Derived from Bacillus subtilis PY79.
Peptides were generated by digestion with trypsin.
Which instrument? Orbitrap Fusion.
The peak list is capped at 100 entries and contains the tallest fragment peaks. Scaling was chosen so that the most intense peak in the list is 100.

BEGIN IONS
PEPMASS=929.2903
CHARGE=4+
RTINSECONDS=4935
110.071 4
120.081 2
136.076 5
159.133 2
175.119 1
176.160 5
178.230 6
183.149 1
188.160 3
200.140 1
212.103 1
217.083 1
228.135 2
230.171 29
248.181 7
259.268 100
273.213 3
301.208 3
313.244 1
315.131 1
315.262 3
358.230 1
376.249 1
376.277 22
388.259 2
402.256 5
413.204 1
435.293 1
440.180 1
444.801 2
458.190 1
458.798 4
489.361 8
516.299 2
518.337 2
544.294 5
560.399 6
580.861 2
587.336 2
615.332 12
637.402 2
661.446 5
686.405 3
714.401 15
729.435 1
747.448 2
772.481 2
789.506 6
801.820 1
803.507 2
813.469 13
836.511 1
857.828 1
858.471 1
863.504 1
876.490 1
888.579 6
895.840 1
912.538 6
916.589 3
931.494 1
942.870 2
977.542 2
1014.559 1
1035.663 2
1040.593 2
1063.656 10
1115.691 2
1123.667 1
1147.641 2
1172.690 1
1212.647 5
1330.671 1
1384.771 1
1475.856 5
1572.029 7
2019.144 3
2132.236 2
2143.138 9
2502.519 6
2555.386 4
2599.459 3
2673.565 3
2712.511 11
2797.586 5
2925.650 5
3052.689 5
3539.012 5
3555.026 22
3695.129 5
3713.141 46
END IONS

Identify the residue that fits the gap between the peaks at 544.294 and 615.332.
The observed gap, 71.038, agrees with the residue mass of alanine (A), 71.037.

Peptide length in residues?
Length: 27 residues.

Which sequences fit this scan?
  [TMT6plex]-AGGEAVVVQGDVTK[TMT6plex]EEDVK[TMT6plex]NIVQTAIK[TMT6plex] (prob. 99%)

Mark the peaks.
230.17 whole tag
273.21 a(1)+
301.21 b(1)+
315.13 GGEA internal
358.23 b(2)+
376.28 y(1)+
489.36 y(2)+
516.30 a(4)+
544.29 b(4)+
560.40 y(3)+
587.34 a(5)+
615.33 b(5)+
661.45 y(4)+
686.41 a(6)+
714.40 b(6)+
772.48 y(5)-NH3+
789.51 y(5)+
801.82 y(15)+++
813.47 b(7)+
888.58 y(6)+
912.54 b(8)+
942.87 b(21)+++
1014.56 b(16)++
1040.59 b(9)+
1212.65 b(11)+
1572.03 y(10)+
2143.14 b(17)+
2502.52 y(16)+
2599.46 b(19)+
2925.65 b(22)+

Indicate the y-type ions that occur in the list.
y1, y2, y3, y4, y5, y6, y10, y15 and y16.